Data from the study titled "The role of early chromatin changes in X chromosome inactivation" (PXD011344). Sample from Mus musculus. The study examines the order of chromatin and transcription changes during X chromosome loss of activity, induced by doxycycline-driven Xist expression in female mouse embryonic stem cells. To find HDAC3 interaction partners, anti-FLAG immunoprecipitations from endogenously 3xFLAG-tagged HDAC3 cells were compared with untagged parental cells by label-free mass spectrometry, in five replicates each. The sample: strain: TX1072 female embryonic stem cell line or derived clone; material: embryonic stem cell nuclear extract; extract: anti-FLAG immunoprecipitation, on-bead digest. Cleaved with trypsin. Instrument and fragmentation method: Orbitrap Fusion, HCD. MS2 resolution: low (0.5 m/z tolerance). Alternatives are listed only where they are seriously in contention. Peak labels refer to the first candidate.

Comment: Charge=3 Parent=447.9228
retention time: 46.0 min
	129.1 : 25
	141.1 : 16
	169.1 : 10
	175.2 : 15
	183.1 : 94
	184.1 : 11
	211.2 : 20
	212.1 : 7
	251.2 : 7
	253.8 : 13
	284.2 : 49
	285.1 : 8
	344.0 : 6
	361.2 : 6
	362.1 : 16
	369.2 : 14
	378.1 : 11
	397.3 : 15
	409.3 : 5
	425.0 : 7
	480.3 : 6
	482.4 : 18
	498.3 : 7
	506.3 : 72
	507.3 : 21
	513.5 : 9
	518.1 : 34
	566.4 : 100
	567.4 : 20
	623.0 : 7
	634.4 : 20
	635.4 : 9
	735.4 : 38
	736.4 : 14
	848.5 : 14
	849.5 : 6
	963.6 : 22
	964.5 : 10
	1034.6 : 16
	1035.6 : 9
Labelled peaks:
  175.2 y1
  183.1 a2
  211.2 b2
  253.8 y4(2+)
  361.2 b4-H2O
  378.1 y10(3+)
  409.3 y3
  425.0 y7(2+)
  482.4 y8(2+)
  506.3 y4
  507.3 y4 isotope
  518.1 y9(2+)
  566.4 y10(2+)
  623.0 y11(2+)
  634.4 y5
  635.4 y5 isotope
  735.4 y6
  736.4 y6 isotope
  848.5 y7
  849.5 y7 isotope
  963.6 y8
  964.5 y8 isotope
  1034.6 y9
  1035.6 y9 isotope
Possible sequences: {"PLPADLTKPFSR": 0.99}
Mods: none
Chemical formula: C62H100N16O17
Monoisotopic mass: 1340.7452 Da
Mass error: +1.0 ppm
Protein: RIKEN cDNA 2900026A02 gene (2900026A02Rik, A0A1B0GR85)